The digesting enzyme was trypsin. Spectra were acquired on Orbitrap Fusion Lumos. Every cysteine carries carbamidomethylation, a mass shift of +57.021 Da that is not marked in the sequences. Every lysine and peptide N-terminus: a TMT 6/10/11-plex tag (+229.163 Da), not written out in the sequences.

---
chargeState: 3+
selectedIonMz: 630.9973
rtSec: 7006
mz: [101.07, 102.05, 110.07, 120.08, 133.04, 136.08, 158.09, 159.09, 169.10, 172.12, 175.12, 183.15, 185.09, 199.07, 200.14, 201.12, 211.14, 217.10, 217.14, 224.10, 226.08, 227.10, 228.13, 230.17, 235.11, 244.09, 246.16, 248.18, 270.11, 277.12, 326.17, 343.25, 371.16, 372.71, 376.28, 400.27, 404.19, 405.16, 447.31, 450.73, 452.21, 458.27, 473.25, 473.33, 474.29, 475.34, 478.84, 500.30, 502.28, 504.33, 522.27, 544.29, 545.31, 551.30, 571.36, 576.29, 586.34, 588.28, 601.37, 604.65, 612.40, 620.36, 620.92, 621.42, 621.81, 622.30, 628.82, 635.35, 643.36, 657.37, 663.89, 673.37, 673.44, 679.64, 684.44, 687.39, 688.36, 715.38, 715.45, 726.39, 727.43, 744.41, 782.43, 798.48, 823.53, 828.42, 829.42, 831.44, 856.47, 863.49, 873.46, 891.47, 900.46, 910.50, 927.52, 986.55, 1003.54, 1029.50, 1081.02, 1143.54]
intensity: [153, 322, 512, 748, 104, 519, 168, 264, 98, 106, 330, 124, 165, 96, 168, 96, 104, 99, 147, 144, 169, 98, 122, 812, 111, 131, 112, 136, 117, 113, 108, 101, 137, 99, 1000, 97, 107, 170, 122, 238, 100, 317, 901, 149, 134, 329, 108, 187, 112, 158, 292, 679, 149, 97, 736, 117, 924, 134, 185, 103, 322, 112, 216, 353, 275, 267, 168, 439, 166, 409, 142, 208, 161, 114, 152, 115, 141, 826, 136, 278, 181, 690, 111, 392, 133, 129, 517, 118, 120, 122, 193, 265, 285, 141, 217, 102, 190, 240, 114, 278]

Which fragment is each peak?
y1 175.12
y4 522.27
y5 635.35
b3 473.25
b4 586.34
b5 715.38
b6 829.42
b7 900.46
b8 1029.50
b9 1143.54
y1-17 158.09
y3-17 404.19
y4-64 458.27
y5-64 571.36
y6-64 684.44
y7-64 798.48
y8-64 927.52
a5 687.39
imm. E 102.05
cleaved tag 230.17

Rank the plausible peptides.
AGDIENAENILTVM[+15.9949]R (prob. 0.99)